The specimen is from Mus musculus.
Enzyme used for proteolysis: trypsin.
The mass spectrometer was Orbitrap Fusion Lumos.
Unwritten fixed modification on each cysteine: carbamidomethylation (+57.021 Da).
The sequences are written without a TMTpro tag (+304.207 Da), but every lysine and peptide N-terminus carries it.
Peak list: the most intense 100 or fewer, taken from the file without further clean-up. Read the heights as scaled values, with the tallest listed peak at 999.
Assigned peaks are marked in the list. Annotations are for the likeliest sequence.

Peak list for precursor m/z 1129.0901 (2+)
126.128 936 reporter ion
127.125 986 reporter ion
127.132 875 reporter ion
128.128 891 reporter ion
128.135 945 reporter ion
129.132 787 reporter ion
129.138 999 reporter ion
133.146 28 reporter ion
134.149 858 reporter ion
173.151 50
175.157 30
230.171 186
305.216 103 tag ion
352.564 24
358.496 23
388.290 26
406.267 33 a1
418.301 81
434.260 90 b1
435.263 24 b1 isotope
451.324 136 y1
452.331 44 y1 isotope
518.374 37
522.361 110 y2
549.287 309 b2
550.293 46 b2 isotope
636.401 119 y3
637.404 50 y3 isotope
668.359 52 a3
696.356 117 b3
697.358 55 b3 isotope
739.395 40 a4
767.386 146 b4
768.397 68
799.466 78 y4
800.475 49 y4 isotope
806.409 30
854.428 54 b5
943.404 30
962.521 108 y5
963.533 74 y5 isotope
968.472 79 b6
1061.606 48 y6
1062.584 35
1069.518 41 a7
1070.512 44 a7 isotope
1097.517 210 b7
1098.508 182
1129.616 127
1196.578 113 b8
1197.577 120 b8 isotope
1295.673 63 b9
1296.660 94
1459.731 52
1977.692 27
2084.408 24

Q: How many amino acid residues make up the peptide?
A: Number of residues: 14.

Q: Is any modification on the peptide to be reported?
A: Negative.

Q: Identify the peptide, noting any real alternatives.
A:
1. EDFASNEVVYYNAK (confidence 99%)